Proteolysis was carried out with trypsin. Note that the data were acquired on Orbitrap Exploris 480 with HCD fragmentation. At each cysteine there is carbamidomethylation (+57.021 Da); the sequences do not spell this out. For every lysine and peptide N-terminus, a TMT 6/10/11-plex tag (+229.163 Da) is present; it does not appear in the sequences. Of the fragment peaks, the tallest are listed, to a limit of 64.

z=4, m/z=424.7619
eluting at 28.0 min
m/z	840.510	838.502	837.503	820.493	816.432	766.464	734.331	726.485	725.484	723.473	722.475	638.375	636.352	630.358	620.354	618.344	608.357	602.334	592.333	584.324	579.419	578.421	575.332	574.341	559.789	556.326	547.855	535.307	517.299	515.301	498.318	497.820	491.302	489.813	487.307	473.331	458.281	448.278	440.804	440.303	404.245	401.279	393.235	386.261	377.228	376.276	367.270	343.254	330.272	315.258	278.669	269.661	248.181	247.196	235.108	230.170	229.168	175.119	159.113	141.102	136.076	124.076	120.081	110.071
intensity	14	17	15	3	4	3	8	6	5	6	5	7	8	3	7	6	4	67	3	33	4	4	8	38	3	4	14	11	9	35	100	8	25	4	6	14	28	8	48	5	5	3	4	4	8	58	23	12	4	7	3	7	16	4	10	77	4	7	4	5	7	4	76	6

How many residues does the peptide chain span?
Number of residues: 9.

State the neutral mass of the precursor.
1695.018 Da, which is the difference m/z − 1.00728 multiplied by 4.

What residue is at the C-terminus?
K, lysine.

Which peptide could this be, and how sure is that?
LDGSVDFKK
Match confidence: 0.99

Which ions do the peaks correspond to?
ion	m/z
immonium F	120.081
whole tag	230.170
a1	315.258
b1	343.254
y2++	367.270
y1	376.276
y3++	440.804
b2	458.281
a3	487.307
y4++	498.318
b3	515.301
y5++	547.855
a4	574.341
b4-H2O	584.324
b4	602.334
b6	816.432

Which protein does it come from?
Fibrinogen gamma chain (FGG, P02679), residues 224 to 232.

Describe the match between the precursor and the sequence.
The error is +0.6 ppm relative to the theoretical m/z of 424.7617.

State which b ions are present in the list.
b1, b2, b3, b4 and b6.